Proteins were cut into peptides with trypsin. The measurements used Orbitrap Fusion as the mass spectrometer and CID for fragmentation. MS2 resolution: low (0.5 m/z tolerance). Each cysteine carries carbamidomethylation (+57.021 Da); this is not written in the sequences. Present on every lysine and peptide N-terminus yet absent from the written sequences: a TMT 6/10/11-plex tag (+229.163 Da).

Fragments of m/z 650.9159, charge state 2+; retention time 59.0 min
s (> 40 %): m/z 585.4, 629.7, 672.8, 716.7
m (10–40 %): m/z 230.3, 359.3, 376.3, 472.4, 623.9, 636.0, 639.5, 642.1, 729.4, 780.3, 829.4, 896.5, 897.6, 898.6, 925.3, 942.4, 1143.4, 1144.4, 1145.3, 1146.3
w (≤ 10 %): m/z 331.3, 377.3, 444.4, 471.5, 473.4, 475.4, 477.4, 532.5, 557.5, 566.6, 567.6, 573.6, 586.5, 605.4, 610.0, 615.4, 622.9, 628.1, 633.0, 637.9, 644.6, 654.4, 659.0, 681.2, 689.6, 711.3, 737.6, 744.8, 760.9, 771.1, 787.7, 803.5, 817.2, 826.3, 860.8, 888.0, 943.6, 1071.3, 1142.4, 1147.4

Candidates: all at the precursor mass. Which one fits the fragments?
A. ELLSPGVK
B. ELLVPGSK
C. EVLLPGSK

A, sequence ELLSPGVK. Ion types: b and y; matched: 14 for A, 9 for B and 5 for C.

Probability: 99%
Matched peaks: {"331.3": "a1", "359.3": "b1", "376.3": "y1", "377.3": "y1 isotope", "444.4": "a2", "472.4": "b2", "473.4": "b2 isotope", "475.4": "y2", "532.5": "y3", "557.5": "a3", "567.6": "b3-H2O", "585.4": "b3", "586.5": "b3 isotope", "629.7": "y4", "642.1": "precursor-H2O++", "654.4": "b4-H2O", "716.7": "y5", "829.4": "y6"}